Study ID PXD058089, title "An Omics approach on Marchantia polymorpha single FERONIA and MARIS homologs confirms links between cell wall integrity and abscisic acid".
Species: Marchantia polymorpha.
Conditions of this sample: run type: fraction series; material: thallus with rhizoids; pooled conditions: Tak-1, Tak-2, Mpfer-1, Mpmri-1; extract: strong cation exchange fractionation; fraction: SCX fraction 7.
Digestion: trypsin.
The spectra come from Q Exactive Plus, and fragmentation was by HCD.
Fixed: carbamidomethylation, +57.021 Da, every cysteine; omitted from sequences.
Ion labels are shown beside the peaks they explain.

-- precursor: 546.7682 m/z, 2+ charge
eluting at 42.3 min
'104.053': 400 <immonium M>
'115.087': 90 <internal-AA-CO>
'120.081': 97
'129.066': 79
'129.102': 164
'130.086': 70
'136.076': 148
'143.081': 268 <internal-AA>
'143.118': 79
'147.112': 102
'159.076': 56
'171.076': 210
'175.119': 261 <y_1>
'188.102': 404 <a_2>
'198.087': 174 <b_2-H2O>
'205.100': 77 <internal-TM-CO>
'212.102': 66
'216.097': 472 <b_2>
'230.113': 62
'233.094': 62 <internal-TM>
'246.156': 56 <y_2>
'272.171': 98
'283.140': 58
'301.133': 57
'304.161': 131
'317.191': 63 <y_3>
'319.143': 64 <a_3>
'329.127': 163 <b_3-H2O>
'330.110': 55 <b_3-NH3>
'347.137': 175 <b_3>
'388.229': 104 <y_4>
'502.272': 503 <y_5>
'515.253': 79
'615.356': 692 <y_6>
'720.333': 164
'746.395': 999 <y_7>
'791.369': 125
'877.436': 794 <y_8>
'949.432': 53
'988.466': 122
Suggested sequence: NTMMINAAAR
Reliability: firm
Mods: none
Explained intensity: 74%
Backbone bonds with an ion: 8 of 9
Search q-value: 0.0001
Observed mass: 1091.522 Da
Order not shown by the fragments: N1-T2